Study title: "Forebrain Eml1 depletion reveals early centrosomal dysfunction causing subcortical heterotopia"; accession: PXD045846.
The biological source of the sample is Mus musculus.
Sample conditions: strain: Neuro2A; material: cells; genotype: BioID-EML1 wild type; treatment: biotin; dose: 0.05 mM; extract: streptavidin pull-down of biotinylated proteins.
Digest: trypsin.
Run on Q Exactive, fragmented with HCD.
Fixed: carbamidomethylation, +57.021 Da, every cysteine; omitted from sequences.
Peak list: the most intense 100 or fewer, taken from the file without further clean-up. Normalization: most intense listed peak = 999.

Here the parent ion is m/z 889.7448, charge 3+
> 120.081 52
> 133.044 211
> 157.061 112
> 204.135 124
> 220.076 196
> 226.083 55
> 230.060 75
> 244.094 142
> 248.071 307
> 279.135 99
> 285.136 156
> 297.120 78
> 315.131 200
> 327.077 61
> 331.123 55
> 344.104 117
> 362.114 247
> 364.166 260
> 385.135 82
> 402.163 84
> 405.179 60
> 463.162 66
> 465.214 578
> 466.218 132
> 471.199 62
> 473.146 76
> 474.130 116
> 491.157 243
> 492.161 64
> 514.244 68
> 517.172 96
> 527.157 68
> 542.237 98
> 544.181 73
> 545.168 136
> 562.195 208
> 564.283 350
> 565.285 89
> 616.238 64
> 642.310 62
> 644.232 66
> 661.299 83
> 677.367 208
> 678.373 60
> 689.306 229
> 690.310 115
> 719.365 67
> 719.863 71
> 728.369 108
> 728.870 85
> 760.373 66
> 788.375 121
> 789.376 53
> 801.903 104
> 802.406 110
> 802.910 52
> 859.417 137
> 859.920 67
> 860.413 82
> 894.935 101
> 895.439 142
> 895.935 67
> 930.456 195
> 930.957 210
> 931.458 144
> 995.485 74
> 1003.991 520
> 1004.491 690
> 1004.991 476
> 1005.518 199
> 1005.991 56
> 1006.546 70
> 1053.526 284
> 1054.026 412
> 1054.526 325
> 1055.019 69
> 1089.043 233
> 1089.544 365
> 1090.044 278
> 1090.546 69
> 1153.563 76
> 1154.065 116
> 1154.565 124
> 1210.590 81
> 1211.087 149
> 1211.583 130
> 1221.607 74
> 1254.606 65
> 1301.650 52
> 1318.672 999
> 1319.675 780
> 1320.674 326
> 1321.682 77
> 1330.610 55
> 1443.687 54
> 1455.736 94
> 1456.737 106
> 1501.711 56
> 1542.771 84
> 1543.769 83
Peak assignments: y2 +GK (204.135); y3 +C (364.166); y4 +T (465.214); y5 +V (564.283); y6 +I (677.367); y12 (1318.672); y13 +H (1455.736); y13(2+) (728.369); y14(2+) +F (801.903); y15(2+) +D (859.417); y16(2+) +A (894.935); y17(2+) +A (930.456); y18(2+) +F (1003.991); y19(2+) +V (1053.526); y20(2+) +A (1089.043); y21(2+) +E (1153.563); y22(2+) +N (1210.590); b2 +CS (248.071); b3 +N (362.114); b4 +E (491.157); b5 +A (562.195); y12-17 (1301.650); y13-18(2+) (719.365); y13-17(2+) (719.863); y18-17(2+) (995.485); b2-18 (230.060); b3-18 (344.104); b4-18 (473.146); b4-17 (474.130); b5-18 (544.181); b5-17 (545.168); b6-17 (644.232); a1 (133.044); a2 (220.076); a4 (463.162); internal-NE-18 (226.083); internal-NE (244.094); internal-FH (285.136); internal-NEA-18 (297.120); internal-NEA (315.131); internal-SNEA (402.163); internal-FAAD (405.179); internal-ADFH (471.199); internal-PTDTNI (642.310); immonium F (120.081); y4+i (466.218); b4+i (492.161); y5+i (565.285); y6+i (678.373); y13(2+)+i (728.870); y14(2+)+i (802.406); y14(2+)+2i (802.910); y15(2+)+i (859.920); y16(2+)+i (895.439); y16(2+)+2i (895.935); y17(2+)+i (930.957); y17(2+)+2i (931.458); y18(2+)+i (1004.491); y18(2+)+2i (1004.991); y19(2+)+i (1054.026); y19(2+)+2i (1054.526); y19(2+)+3i (1055.019); y20(2+)+i (1089.544); y20(2+)+2i (1090.044); y20(2+)+3i (1090.546); y21(2+)+i (1154.065); y21(2+)+2i (1154.565); y22(2+)+i (1211.087); y22(2+)+2i (1211.583); y12+i (1319.675); y12+2i (1320.674); y12+3i (1321.682); y13+i (1456.737)
Top candidate: CSNEAVFAADFHPTDTNIIVTCGK
Probability: 0.99
Share of listed intensity explained: 85%; Bond coverage: 16 of 23; Source protein: Echinoderm microtubule-associated protein-like 1 (Eml1, Q05BC3); Protein positions: 368-391; Taxon: Mus musculus; Measured neutral mass: 2666.213 Da; Stretches of unproven order: C1-S2, P13-I18, G23-K24